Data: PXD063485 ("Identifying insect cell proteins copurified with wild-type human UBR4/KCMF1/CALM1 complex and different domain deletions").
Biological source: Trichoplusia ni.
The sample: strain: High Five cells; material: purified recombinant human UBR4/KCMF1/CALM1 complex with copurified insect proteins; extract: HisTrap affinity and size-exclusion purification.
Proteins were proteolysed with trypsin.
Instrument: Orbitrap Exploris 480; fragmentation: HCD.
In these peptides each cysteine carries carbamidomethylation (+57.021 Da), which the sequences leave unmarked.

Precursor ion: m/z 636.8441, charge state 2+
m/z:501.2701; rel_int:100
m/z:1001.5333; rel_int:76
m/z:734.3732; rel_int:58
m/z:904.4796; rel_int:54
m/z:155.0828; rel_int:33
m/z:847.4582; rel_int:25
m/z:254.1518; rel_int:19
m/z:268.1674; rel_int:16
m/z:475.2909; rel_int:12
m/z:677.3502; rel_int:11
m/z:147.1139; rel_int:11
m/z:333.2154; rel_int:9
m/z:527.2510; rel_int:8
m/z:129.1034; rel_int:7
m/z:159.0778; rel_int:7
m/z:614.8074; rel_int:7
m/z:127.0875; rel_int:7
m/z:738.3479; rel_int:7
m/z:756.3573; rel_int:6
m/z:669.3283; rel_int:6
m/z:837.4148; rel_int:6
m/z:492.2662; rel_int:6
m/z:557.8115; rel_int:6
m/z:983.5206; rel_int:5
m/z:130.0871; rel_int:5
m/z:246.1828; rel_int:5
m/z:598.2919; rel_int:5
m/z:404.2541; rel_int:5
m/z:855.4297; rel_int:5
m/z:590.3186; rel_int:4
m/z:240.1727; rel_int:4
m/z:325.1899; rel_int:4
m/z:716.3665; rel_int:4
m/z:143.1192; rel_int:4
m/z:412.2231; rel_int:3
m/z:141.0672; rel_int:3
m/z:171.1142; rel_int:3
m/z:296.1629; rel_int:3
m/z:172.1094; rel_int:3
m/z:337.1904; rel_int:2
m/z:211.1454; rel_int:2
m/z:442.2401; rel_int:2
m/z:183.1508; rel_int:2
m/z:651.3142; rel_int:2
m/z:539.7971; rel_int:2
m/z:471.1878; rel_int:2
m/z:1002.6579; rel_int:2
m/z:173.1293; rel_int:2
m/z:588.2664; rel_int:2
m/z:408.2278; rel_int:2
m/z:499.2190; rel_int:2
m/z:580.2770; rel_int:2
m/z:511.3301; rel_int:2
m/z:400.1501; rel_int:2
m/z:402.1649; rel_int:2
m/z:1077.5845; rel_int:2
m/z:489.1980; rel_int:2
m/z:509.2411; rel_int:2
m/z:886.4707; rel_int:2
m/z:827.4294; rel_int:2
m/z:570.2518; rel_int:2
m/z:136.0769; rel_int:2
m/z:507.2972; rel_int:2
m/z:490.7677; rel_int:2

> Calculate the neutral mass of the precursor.
The value is 1271.674 Da, the product of (m/z − 1.00728) and 2.

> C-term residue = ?
K = lysine.

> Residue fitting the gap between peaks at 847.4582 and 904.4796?
Gap of 57.0214 observed, consistent with residue mass 57.0215 for glycine (G).

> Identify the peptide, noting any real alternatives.
ASLPGLGSDAASVK 99%

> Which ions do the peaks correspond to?
127.0875 = PG-CO internal, 129.1034 = y1-H2O, 130.0871 = y1-NH3, 141.0672 = b2-H2O, 143.1192 = GL-CO internal, 147.1139 = y1, 155.0828 = PG internal, 159.0778 = b2, 171.1142 = GL internal, 183.1508 = LP-CO internal, 211.1454 = LP internal, 246.1828 = y2, 254.1518 = b3-H2O, 268.1674 = LPG internal, 325.1899 = PGLG internal, 333.2154 = y3, 404.2541 = y4, 408.2278 = b5-H2O, 412.2231 = PGLGS internal, 475.2909 = y5, 492.2662 = y11-H2O(2+), 501.2701 = y11(2+), 527.2510 = PGLGSD internal, 557.8115 = y12(2+), 590.3186 = y6, 677.3502 = y7, 716.3665 = y8-H2O, 734.3732 = y8, 847.4582 = y9, 886.4707 = y10-H2O, 904.4796 = y10, 983.5206 = y11-H2O, 1001.5333 = y11

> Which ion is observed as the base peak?
m/z 501.2701, ion y11(2+), the last 11 residues (PGLGSDAASVK), charge 2+.

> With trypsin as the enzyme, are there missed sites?
There are none.

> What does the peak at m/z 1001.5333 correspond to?
It is y11 at m/z 1001.5333: the last 11 residues (PGLGSDAASVK), charge 1+.

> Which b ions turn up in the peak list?
b2.